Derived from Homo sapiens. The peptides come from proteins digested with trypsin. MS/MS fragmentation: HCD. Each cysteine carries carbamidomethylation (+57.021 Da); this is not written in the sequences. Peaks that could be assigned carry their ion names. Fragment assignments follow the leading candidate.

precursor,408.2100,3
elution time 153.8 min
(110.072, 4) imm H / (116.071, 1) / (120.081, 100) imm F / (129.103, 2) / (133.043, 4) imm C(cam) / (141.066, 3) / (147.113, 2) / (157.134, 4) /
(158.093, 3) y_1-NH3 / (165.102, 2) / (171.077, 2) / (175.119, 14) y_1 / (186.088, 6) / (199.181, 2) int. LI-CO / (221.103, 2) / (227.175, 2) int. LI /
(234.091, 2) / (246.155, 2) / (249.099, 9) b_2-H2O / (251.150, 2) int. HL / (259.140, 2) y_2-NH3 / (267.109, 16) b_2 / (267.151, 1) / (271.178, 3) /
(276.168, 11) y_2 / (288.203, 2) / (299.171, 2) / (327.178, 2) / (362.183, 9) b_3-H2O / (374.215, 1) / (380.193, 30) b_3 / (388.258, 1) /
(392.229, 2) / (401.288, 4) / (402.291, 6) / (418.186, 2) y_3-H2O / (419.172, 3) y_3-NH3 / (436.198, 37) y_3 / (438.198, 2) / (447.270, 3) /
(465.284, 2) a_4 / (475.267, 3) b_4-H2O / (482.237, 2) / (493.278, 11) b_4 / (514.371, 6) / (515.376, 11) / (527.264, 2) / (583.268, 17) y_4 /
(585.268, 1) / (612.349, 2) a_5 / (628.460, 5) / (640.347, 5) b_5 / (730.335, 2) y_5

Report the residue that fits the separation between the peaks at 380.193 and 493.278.
Peak-to-peak difference 113.085; matches leucine or isoleucine (L/I), residue mass 113.084.

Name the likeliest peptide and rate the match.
{"EHLIFFCTR": "90%"}

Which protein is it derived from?
Natural cytotoxicity triggering receptor 3 ligand 1 (NCR3LG1, Q68D85), residues 316 to 324.